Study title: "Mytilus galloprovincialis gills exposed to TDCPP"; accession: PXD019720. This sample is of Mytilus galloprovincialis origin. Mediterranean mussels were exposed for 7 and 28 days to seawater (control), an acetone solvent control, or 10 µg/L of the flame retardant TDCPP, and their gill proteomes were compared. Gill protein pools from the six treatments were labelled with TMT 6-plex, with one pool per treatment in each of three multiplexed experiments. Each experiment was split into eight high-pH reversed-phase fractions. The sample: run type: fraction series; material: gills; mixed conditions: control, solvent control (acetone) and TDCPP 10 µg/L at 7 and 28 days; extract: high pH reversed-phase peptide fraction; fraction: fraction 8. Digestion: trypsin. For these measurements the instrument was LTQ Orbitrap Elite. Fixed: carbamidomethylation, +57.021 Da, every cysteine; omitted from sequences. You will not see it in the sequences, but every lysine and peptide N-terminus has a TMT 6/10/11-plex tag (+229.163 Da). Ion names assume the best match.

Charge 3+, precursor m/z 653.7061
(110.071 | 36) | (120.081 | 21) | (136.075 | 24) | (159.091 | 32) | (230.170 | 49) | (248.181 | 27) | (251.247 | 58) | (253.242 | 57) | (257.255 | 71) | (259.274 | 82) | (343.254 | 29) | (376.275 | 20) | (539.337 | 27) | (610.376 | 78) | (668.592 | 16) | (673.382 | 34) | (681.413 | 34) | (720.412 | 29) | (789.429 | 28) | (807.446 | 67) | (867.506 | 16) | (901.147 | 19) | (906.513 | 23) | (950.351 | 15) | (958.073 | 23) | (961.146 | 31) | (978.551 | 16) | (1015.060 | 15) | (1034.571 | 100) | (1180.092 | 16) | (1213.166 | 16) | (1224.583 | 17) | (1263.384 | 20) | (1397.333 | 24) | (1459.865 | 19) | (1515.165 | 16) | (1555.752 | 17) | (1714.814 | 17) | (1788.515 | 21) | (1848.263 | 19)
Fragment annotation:
  120.081 immonium F
  136.075 immonium Y
  230.170 tag ion
  343.254 b1
  376.275 y1
  539.337 y2
  610.376 y3
  681.413 y4
  720.412 b4
  789.429 b5-H2O
  807.446 b5
  906.513 b6
  1034.571 b8
First choice: ITFESVAGIMAAYK
Confidence: confident
Formula: C85[13C]8H149N17[15N]2O24S
Mass error: +0.6 ppm
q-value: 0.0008